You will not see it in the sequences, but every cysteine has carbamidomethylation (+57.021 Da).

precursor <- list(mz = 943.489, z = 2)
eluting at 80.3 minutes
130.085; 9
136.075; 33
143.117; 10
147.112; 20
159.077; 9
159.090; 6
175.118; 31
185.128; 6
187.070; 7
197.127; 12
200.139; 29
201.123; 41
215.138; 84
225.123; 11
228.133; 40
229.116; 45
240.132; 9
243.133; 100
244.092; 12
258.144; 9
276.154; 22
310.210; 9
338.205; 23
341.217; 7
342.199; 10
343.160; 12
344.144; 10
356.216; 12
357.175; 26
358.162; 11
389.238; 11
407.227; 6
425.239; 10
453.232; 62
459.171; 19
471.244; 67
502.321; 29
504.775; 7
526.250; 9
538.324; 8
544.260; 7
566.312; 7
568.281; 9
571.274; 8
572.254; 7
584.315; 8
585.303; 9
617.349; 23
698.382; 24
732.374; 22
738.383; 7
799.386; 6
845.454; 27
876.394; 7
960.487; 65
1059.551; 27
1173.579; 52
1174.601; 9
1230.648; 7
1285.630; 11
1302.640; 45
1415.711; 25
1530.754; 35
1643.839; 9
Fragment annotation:
147.11 → y1
276.15 → y2
389.24 → y3
502.32 → y4
617.35 → y5
732.37 → y6
845.45 → y7
960.49 → y8
1059.55 → y9
1302.64 → y11
1415.71 → y12
1530.75 → y13
1643.84 → y14
243.13 → b2
356.22 → b3
471.24 → b4
130.09 → y1-NH3
258.14 → y2-H2O
225.12 → b2-H2O
338.21 → b3-H2O
453.23 → b4-H2O
566.31 → b5-H2O
215.14 → a2
201.12 → int(ID-CO)
229.12 → int(ID)
244.09 → int(EN)
342.20 → int(LID)
343.16 → int(ENV)
344.14 → int(DLD)
357.18 → int(IEN)
358.16 → int(DIE)
459.17 → int(DLDD)
Best hit: ELIDIENVDLDDLIEK (0.99)
Mods: none | Chemical formula: C82H136N18O32 | Explained intensity: 69% | Bond coverage: 13 of 15 | From protein: Phenylalanine--tRNA ligase beta subunit, chloroplastic (pheT, A0T0H4) | Protein positions: 10-25 | Stretches of unproven order: E1-L2, E6-N7

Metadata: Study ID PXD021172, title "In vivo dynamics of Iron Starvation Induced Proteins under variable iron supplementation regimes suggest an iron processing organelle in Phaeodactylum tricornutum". In terms of species, the sample is from Phaeodactylum tricornutum. Experimental condition: material: cells. Proteolysis was carried out with trypsin. Measured on Q Exactive Plus.